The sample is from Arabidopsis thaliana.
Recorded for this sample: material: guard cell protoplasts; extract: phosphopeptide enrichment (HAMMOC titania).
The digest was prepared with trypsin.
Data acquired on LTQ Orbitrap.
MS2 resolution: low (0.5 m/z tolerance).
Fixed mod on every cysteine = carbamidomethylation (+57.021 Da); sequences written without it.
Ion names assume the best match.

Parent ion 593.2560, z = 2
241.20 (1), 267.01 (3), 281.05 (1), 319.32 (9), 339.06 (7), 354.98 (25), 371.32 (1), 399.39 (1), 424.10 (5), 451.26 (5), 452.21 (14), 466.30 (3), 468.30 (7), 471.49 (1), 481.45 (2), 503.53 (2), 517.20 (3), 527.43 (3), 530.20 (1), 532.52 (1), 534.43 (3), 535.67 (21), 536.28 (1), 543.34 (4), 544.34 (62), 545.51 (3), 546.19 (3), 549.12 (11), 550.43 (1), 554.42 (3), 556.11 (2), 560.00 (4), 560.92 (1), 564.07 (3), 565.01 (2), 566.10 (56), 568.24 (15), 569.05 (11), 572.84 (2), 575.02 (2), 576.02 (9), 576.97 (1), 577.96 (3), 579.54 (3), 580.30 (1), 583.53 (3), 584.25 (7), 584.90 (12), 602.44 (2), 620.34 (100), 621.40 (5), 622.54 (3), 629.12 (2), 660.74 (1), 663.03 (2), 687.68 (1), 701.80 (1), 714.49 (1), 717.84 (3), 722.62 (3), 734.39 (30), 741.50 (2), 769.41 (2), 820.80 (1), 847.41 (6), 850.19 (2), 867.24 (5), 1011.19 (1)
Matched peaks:
319.32  y3 +SGR
466.30  y4 +F
620.34  y6 +PG
734.39  y7 +N
847.41  y8 +L
339.06  b3 +S[Phospho]GN
452.21  b4 +L
566.10  b5 +N
867.24  b8 +PGF
468.30  b5-H3PO4
549.12  b5-NH3
769.41  b8-H3PO4
544.34  p-H3PO4++
584.25  p-H2O++
621.40  y6 iso1
Peptide matches:
  S[Phospho]GNLNPGFSGR [confident]
Mods: phosphorylation on S1 | Elemental formula: C46H73N16O19P | Calculated monoisotopic mass: 1184.4976 Da | Mass error: -0.1 ppm | Explained intensity: 63% | Cleavages seen: 5 of 10 | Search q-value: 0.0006